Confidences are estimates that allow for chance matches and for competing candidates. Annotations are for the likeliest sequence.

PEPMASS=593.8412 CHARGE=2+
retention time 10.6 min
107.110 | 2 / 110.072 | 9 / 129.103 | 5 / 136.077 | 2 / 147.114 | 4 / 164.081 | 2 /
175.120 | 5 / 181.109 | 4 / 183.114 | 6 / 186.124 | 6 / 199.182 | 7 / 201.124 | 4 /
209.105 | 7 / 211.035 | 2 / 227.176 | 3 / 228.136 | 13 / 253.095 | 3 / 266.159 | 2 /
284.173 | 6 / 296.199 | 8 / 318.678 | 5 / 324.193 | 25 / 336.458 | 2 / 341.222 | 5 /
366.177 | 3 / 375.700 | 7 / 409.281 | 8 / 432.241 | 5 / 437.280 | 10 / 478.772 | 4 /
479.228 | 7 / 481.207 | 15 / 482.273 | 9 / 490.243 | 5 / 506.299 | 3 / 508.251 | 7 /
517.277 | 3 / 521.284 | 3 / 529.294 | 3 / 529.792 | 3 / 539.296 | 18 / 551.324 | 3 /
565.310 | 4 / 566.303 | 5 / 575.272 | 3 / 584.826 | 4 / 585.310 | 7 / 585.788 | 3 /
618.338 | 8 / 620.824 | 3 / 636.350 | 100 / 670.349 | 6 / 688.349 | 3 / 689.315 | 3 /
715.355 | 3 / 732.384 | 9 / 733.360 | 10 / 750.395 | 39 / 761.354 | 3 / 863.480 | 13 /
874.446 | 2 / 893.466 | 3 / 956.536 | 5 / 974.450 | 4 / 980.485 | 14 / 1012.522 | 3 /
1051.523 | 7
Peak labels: 147.114 y1, 284.173 y2, 482.273 y4, 539.296 y5, 636.350 y6, 318.678 y6^2, 750.395 y7, 375.700 y7^2, 863.480 y8, 432.241 y8^2, 324.193 b3, 437.280 b4, 551.324 b5, 129.103 y1-H2O, 521.284 y5-H2O, 618.338 y6-H2O, 732.384 y7-H2O, 733.360 y7-NH3, 183.114 a2, 296.199 a3, 409.281 a4, 584.826 precursor-H2O^2, 199.182 internal II-CO, 227.176 internal II, 228.136 internal IN, 341.222 internal IIN, 366.177 internal NPGP, 490.243 internal PGPTH, 110.072 immonium H
Putative IDs:
* [Gln->pyro-Glu]-QVIINPGPTHK (confidence 90%)
Modifications: cyclisation to pyroglutamate on the N-terminus
Formula: C54H87N15O15
Precursor error: +14.5 ppm
Matched intensity: 68%
Bond coverage: 7 of 10
Observed mass: 1185.668 Da

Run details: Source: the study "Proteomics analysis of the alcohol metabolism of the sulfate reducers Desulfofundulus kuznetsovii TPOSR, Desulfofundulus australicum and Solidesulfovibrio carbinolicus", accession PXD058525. Conditions of this sample: material: cells; genotype: wild type; treatment: electron donor: ethanol; dose: 20 mM; medium: sulfate basal medium with cobalt and vitamin B12; time: mid-exponential phase. Digestion was done with trypsin. MS/MS on Orbitrap Exploris 480, fragmentation by HCD.